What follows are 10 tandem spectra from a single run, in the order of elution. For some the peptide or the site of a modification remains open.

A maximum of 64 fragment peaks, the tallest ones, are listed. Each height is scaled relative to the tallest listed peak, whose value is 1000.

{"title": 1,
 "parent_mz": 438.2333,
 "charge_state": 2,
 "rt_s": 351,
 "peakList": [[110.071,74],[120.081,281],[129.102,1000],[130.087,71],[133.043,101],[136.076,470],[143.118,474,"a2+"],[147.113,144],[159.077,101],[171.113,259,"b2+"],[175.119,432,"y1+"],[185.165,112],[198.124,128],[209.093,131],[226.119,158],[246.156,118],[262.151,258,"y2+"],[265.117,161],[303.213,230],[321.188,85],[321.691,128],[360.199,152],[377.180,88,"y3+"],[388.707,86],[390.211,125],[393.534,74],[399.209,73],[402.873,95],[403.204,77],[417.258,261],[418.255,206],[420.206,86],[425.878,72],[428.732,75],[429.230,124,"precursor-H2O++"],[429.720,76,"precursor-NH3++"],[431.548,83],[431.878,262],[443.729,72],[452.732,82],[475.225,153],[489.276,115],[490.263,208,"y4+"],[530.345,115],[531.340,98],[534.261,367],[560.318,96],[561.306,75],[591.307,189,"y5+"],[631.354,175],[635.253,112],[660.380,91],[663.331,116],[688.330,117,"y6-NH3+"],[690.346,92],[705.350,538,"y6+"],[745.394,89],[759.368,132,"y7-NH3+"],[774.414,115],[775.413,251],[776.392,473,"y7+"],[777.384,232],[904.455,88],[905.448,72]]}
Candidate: VANTLDSR
Probability: 99%
Probably co-isolated: KVFDANC[Carbamidomethyl]DNAR, 3+, precursor 437.20. Ions: y2+ 246.16, y3+ 360.20, y4+ 475.23, b5+ 561.31, y5+ 635.25

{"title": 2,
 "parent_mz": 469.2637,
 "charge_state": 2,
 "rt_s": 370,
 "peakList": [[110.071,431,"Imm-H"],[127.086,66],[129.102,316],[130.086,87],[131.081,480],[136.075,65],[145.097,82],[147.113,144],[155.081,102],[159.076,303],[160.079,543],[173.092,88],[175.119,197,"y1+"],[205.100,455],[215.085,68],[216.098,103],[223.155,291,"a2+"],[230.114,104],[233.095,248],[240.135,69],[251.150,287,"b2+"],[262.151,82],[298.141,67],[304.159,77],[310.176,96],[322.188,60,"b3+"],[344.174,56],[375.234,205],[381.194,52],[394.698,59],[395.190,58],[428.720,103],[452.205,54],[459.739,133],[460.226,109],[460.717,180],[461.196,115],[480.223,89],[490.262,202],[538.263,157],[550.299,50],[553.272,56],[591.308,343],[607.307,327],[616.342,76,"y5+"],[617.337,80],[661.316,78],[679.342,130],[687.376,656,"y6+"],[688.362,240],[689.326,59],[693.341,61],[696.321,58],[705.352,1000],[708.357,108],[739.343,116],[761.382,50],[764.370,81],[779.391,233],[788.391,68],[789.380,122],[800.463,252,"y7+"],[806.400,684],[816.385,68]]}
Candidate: HLAAEQIR
Probability: 60%
Runners-up: something else (40%)
Probably co-isolated: SAATPAEYK, 2+, precursor 469.23. Ions: y1+ 147.11, b2+ 159.08, b3+ 230.11, y2+ 310.18, y5+ 607.31, y6+ 708.36, y7+ 779.39

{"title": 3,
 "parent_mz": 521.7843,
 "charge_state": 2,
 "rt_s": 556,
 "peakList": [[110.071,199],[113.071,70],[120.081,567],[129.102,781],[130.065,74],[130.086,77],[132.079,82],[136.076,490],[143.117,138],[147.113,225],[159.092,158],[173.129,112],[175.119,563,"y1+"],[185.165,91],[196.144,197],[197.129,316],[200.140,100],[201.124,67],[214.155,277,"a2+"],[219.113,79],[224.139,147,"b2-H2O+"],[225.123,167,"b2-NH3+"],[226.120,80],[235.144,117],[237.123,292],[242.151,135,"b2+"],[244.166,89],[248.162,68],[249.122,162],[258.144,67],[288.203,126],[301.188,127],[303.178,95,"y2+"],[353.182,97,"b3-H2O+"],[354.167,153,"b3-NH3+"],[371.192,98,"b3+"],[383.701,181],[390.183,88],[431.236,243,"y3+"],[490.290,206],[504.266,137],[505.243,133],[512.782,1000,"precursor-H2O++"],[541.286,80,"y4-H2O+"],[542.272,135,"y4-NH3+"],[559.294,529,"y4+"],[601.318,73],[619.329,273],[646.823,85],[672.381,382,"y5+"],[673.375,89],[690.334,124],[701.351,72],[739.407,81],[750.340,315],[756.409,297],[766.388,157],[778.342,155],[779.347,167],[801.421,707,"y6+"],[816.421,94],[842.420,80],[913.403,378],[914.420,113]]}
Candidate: QLEIQQQR
Probability: 98%

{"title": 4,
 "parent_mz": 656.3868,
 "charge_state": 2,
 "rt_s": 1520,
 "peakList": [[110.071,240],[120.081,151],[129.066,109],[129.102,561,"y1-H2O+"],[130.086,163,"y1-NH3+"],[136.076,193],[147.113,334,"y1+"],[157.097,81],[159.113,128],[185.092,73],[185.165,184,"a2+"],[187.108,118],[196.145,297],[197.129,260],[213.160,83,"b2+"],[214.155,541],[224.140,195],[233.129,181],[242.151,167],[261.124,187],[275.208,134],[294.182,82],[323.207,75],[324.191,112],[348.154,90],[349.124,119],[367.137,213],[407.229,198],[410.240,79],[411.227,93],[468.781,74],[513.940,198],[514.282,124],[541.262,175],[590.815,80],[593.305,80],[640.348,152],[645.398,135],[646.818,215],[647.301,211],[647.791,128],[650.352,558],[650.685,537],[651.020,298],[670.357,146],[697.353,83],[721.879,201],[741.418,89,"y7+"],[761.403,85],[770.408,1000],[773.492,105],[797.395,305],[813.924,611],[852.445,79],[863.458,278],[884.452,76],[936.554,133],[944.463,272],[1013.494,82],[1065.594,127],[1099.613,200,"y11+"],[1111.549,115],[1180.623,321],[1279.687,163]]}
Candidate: VLSGTIQAGQPLK
Probability: 35%
Runners-up: something else (65%)
Probably co-isolated: QIVSPYVDEYKEQLKK, 3+, precursor 656.35. Ions: b2+ 242.15, y2+ 275.21, y5+ 645.40, y6+ 773.49, y7+ 936.55, y8+ 1065.59, y9+ 1180.62, y10+ 1279.69

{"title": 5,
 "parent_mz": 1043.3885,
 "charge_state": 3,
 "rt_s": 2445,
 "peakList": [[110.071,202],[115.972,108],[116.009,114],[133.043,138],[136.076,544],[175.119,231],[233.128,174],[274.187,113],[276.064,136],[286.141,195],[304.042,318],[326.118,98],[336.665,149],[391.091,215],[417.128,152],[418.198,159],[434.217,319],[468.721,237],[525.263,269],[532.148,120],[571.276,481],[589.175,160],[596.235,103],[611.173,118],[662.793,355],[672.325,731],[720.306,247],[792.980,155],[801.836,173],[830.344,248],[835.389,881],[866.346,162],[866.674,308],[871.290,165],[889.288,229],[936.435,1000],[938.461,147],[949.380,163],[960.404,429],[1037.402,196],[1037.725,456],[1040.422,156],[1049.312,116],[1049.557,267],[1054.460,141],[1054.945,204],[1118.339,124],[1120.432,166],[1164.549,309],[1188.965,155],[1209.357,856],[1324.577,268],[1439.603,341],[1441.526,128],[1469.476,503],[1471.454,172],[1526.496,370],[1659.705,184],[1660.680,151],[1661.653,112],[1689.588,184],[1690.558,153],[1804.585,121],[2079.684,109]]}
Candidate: unknown

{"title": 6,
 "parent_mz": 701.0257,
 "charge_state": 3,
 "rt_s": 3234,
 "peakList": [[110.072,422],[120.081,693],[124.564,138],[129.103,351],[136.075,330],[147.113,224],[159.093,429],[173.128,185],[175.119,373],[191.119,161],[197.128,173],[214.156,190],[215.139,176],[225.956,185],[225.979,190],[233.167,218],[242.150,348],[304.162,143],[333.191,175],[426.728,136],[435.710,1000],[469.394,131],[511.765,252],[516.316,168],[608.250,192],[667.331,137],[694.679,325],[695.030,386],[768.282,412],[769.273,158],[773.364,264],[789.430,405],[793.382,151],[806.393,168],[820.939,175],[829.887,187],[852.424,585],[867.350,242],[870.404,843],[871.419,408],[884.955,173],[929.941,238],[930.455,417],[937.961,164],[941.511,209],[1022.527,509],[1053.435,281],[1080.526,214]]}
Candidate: unassigned

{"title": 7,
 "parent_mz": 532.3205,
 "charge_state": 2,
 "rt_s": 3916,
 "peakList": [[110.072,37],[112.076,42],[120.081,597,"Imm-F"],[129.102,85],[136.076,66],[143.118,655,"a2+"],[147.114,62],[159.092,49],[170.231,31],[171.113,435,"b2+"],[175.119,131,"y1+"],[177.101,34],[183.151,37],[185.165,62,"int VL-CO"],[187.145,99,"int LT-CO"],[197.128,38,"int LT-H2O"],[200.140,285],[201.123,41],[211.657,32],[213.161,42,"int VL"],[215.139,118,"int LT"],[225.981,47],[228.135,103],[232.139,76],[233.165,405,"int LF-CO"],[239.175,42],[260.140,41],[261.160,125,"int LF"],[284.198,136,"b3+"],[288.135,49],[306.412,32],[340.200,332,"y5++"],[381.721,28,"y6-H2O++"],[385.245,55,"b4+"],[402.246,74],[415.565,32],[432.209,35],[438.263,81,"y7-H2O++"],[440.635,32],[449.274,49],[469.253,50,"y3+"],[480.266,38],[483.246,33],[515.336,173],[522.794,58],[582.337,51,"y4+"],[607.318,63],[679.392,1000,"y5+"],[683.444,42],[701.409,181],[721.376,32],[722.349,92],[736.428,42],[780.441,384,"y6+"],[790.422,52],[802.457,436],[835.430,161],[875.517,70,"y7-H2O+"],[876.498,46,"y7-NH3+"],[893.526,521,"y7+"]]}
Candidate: AVLTPLFFR
Probability: 90%

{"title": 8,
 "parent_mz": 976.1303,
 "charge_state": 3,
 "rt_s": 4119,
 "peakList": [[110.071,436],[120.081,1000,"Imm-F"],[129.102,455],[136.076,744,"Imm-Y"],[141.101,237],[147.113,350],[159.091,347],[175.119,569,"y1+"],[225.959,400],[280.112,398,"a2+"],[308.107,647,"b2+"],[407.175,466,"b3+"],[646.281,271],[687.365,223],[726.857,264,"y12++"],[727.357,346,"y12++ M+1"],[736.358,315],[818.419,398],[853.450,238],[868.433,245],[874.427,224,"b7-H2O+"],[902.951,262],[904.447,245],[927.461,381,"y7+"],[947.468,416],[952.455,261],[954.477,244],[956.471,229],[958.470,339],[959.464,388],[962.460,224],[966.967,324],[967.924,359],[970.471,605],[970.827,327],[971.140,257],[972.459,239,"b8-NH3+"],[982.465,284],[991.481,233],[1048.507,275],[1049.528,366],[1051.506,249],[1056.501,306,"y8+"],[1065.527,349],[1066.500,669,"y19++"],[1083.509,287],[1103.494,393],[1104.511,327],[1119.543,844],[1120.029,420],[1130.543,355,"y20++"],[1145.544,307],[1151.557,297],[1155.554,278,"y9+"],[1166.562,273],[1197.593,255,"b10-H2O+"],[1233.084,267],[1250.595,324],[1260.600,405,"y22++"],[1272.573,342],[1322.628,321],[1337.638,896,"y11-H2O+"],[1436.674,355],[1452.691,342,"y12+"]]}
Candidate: C[Carbamidomethyl]FVPYKPPPEDGSPAEVEEFLEYAR
Probability: 90%

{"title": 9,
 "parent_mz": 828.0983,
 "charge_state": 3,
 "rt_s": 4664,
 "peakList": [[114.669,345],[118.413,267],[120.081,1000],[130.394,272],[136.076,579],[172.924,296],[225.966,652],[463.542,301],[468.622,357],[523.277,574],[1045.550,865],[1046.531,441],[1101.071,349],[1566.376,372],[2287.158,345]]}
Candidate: none found

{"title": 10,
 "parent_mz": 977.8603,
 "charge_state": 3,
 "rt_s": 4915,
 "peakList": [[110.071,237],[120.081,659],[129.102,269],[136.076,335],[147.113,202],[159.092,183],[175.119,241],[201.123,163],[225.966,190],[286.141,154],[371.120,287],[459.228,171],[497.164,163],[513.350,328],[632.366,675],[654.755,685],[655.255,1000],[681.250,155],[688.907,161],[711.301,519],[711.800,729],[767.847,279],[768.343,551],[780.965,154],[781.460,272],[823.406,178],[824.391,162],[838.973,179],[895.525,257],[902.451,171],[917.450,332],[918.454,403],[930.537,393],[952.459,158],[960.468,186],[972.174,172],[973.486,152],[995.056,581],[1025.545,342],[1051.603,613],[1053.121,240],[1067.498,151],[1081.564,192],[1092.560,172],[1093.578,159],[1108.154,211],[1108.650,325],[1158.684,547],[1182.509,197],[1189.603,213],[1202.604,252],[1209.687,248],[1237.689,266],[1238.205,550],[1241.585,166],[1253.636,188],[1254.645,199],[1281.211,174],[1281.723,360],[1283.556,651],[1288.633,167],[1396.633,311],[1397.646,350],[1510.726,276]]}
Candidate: no peptide assigned

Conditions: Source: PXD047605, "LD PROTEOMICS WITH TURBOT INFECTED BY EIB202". organism=Scophthalmus maximus. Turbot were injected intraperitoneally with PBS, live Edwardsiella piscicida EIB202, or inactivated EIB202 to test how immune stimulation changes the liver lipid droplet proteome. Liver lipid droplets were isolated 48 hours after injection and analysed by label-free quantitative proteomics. Sample details: material: liver lipid droplets; time: 48 hours post-injection; treatment: PBS injection (control). Protein digestion was performed with trypsin. Instrument and fragmentation method: Q Exactive HF, HCD.